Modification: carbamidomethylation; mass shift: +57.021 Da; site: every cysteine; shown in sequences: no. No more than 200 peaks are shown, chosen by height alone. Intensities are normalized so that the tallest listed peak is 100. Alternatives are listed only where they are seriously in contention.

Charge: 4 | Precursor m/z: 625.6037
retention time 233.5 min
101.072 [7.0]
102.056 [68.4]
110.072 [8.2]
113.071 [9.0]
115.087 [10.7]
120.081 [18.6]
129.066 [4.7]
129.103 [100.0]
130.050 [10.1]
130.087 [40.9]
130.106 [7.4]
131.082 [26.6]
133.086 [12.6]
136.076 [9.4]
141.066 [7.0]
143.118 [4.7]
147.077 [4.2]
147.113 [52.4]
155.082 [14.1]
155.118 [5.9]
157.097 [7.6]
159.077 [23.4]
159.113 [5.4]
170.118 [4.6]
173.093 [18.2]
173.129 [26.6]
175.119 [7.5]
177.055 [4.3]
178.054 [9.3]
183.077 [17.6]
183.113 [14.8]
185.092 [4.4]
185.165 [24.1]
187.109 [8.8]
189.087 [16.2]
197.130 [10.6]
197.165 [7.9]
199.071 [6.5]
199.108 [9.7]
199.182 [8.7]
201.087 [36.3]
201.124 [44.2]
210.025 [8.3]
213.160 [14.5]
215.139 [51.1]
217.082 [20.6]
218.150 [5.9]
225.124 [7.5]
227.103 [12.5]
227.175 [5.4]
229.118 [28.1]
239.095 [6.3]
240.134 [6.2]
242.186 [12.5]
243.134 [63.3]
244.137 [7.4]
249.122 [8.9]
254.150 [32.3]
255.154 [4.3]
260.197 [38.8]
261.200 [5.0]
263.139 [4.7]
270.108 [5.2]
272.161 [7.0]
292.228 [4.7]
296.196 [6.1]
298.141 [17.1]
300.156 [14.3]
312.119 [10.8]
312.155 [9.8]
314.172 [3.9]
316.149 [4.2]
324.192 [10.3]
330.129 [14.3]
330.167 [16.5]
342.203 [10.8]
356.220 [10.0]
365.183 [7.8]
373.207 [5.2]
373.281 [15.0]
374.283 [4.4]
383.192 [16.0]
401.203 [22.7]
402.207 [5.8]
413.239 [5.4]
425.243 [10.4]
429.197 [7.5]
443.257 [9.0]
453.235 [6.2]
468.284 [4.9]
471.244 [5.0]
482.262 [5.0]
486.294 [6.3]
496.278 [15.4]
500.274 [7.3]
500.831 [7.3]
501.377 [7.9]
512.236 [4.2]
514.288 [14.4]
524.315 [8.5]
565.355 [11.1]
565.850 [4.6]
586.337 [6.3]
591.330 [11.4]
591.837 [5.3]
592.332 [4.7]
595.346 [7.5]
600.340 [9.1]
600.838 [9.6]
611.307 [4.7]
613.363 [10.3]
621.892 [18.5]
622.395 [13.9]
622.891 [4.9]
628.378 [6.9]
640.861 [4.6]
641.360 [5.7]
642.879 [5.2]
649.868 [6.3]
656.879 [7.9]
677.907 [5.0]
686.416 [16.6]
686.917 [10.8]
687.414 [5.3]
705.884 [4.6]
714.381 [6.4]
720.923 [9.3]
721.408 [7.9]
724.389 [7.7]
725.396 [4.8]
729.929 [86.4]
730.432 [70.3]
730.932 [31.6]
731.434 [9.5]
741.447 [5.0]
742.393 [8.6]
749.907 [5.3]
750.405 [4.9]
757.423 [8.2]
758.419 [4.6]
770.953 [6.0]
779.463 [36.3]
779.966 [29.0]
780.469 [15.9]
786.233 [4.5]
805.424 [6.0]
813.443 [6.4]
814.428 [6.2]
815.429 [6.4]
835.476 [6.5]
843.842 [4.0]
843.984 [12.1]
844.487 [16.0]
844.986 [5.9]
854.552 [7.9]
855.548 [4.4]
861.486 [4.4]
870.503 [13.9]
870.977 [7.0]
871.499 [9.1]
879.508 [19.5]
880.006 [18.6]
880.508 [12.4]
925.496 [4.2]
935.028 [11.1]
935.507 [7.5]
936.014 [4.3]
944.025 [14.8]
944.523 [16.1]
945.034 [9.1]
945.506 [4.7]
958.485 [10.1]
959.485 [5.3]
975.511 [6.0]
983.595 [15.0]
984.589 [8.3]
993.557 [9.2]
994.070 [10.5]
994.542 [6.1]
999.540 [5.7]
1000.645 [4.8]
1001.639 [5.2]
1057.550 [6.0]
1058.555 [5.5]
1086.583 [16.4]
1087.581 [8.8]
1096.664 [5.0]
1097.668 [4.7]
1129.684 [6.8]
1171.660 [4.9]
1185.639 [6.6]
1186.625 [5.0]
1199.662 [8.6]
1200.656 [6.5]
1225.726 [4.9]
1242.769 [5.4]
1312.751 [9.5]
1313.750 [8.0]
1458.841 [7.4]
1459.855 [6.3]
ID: ASIELVEAEVSELETRLEKLLK
Estimated probability: 0.99
Next best: -
Mods: none; Chemical formula: C110H191N27O38; Matched intensity: 54%; Bond coverage: 18 of 21
Explained peaks: 102.056 imm(E), 129.103 y1-H2O, 130.087 y1-NH3, 130.106 y1-H2O M+1, 131.082 a2, 141.066 b2-H2O, 147.113 y1, 159.077 b2, 242.186 y2-H2O, 254.150 b3-H2O, 255.154 b3-H2O M+1, 260.197 y2, 261.200 y2 M+1, 272.161 b3, 298.141 EVS-H2O internal, 300.156 VEA internal, 312.119 EAE-H2O internal, 312.155 SIE-H2O internal, 316.149 EVS internal, 324.192 ELV-H2O internal, 330.129 EAE internal, 330.167 SIE internal, 342.203 ELV internal, 356.220 IEL internal, 373.207 a4, 373.281 y3, 374.283 y3 M+1, 383.192 b4-H2O, 401.203 b4, 402.207 b4 M+1, 413.239 LVEA internal, 429.197 VEAE internal, 471.244 ELVE internal, 486.294 a5, 496.278 b5-H2O, 500.831 y8++, 501.377 y4, 514.288 b5, 565.355 y9++, 595.346 b6-H2O, 613.363 b6, 621.892 y10++, 622.395 y10++ M+1, 622.891 y10++ M+2, 677.907 y11-NH3++, 686.416 y11++, 686.917 y11++ M+1, 687.414 y11++ M+2, 720.923 y12-H2O++, 721.408 y12-NH3++, 724.389 b7-H2O, 725.396 b7-H2O M+1, 729.929 y12++, 730.432 y12++ M+1, 730.932 y12++ M+2, 731.434 y12++ M+3, 742.393 b7, 770.953 y13-NH3++, 779.463 y13++, 779.966 y13++ M+1, 780.469 y13++ M+2, 813.443 b8, 835.476 y14-NH3++, 843.984 y14++, 844.487 y14++ M+1, 844.986 y14++ M+2, 870.503 y15-H2O++, 879.508 y15++, 880.006 y15++ M+1, 880.508 y15++ M+2, 935.028 y16-H2O++, 935.507 b17++, 936.014 b17++ M+1, 944.025 y16++, 944.523 y16++ M+1, 993.557 y17++, 1000.645 y8, 1001.639 y8 M+1, 1129.684 y9, 1242.769 y10, 1458.841 y12, 1459.855 y12 M+1

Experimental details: Sample origin: Homo sapiens. Conditions of this sample: material: peripheral blood mononuclear cells; treatment: inflammatory stimulation; extract: nuclear proteins; method: Q Exactive LC-MS/MS. Enzyme used for proteolysis: trypsin. Ion dissociation was performed by HCD.